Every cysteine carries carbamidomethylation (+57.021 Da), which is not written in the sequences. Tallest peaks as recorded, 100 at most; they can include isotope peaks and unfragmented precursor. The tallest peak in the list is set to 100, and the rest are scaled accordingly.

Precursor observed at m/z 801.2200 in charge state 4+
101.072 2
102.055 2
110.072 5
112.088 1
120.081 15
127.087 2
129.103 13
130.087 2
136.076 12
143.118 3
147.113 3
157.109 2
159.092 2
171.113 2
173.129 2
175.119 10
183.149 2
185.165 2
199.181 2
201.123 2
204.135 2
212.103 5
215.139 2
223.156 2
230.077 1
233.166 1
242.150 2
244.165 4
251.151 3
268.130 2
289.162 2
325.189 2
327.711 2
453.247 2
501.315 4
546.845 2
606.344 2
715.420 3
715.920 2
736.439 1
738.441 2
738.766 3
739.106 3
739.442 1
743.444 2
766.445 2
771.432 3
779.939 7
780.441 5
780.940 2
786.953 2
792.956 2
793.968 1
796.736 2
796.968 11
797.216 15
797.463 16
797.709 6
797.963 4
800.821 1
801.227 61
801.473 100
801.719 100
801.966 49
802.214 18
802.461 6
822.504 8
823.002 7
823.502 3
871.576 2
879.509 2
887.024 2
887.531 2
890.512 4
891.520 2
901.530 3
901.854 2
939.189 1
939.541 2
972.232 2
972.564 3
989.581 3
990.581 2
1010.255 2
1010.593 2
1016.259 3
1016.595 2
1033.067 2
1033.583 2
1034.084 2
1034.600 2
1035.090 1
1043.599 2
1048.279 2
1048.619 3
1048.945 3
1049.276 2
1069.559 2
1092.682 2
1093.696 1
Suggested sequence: RGGVKRISGLIYEETRGVLKVFLENVIR 99%
Formula: C144H245N43O39; Calculated monoisotopic mass: 3200.8510 Da; Mass error: -0.0 ppm; Backbone bonds with an ion: 10 of 27; Source protein: Histone H4 (H4C1, P62805); Protein positions: 41-68; Taxon: Homo sapiens; Measured neutral mass: 3200.851 Da; Order not fixed by the main ion series: R1-R6, I7-I11, Y12-E13, T15-K20, L23-E24, N25-V26
Assigned peaks: imm(E) (102.055), imm(R-NH3) (112.088), imm(F) (120.081), imm(Y) (136.076), y1-H2O (157.109), y1 (175.119), b6²⁺ (327.711), y4 (501.315), b13²⁺ (715.420), b13²⁺ M+1 (715.920), b20³⁺ (738.441), y6 (743.444), b14-NH3²⁺ (771.432), b14²⁺ (779.939), b14²⁺ M+1 (780.441), b14²⁺ M+2 (780.940), prec-NH3⁴⁺ (796.968), prec-NH3⁴⁺ M+1 (797.216), prec-NH3⁴⁺ M+2 (797.463), prec-NH3⁴⁺ M+3 (797.709), prec⁴⁺ (801.227), prec⁴⁺ M+1 (801.473), prec⁴⁺ M+2 (801.719), prec⁴⁺ M+3 (801.966), y14²⁺ (822.504), y14²⁺ M+1 (823.002), y14²⁺ M+2 (823.502), y15²⁺ (887.024), y15²⁺ M+1 (887.531), y7 (890.512), y7 M+1 (891.520), b26³⁺ (972.232), b26³⁺ M+1 (972.564), y8 (989.581), y8 M+1 (990.581), y17²⁺ (1033.067), b19-NH3²⁺ (1034.600)

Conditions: The sample was prepared from Homo sapiens. The study maps proteome changes in primary human peripheral blood mononuclear cells after inflammatory stimulation and after treatment of activated cells with the glucocorticoid dexamethasone. This dataset holds the nuclear protein fraction of stimulated, dexamethasone-treated cells from three donors, each split into four fractions and measured twice. Conditions of this sample: material: peripheral blood mononuclear cells; treatment: inflammatory stimulation plus dexamethasone; extract: nuclear proteins; method: Q Exactive LC-MS/MS. Digestion of the proteins employed trypsin. Note that fragmentation was by HCD.